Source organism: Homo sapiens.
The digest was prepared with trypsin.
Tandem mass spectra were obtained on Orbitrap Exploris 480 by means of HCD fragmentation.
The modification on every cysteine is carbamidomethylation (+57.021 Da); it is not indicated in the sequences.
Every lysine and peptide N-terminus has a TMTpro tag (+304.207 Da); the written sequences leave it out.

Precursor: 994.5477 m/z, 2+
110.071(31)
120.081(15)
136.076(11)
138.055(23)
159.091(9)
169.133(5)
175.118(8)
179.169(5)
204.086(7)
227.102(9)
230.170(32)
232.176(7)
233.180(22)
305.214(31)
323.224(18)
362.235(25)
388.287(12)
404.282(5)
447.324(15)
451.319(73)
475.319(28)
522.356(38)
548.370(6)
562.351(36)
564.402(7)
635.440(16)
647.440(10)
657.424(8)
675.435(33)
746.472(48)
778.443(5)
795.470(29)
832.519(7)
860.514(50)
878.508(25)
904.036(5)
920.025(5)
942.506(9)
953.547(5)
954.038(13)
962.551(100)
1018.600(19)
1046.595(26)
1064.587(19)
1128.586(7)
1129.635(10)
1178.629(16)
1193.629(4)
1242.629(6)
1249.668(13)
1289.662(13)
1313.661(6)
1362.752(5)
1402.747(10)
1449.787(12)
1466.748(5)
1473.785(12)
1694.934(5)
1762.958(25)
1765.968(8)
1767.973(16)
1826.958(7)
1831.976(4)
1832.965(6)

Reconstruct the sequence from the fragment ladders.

Precursor: m/z 994.5477; charge: 2+; neutral mass: 1987.081 Da.

We read the y series from the C-terminus, starting from water plus a proton (19.018):
y1 451.319: +432.301 = K(+304.21)
y2 522.356: +71.037 = A
y3 635.440: +113.084 = L/I
y4 795.470: +160.030 = C(+57.02)
y5 942.506: +147.036 = M(+15.99)
y6 1128.586: +186.080 = W
y7 1242.629: +114.043 = N
y8 1313.661: +71.032 = A
Delta (MH+ - last y): 674.43 = unidentified residues

b series, N-terminal residue first, counted from a proton (1.007):
b1 362.235: +361.228 = G with the terminal +304.21
b2 475.319: +113.084 = L/I
b3 562.351: +87.032 = S
b4 675.435: +113.084 = L/I
b5 746.472: +71.037 = A
b6 860.514: +114.042 = N
b7 1046.595: +186.081 = W
b8 1193.629: +147.034 = M(+15.99)
b10 1466.748: +273.119 = perhaps C(+57.02) + L/I, or S + W (order unknown)
Beyond the last b ion, up to the whole peptide (MH+, less water): 503.33 = perhaps A + K(+304.21) (order unknown)

Result: GISLANWM[+15.9949]CLAK, 1987.088 Da (calculated). These steps cannot tell L from I.

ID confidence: confident, 99%
Ion assignments:
| m/z | ion |
|---|---|
| 451.319 | y1 |
| 522.356 | y2 |
| 635.440 | y3 |
| 795.470 | y4 |
| 942.506 | y5 |
| 1128.586 | y6 |
| 1242.629 | y7 |
| 1313.661 | y8 |
| 362.235 | b1 |
| 475.319 | b2 |
| 562.351 | b3 |
| 675.435 | b4 |
| 746.472 | b5 |
| 860.514 | b6 |
| 1046.595 | b7 |
| 1193.629 | b8 |
| 1466.748 | b10 |
| 778.443 | y4-NH3 |
| 878.508 | y5-CH4SO |
| 1064.587 | y6-CH4SO |
| 1178.629 | y7-CH4SO |
| 1249.668 | y8-CH4SO |
| 1362.752 | y9-CH4SO |
| 1449.787 | y10-CH4SO |
| 657.424 | b4-H2O |
| 1129.635 | b8-CH4SO |
| 1289.662 | b9-CH4SO |
| 1402.747 | b10-CH4SO |
| 1473.785 | b11-CH4SO |
| 447.324 | a2 |
| 647.440 | a4 |
| 832.519 | a6 |
| 1018.600 | a7 |
| 962.551 | prec-CH4SO^2+ |
| 159.091 | imm W |
| 305.214 | whole tag |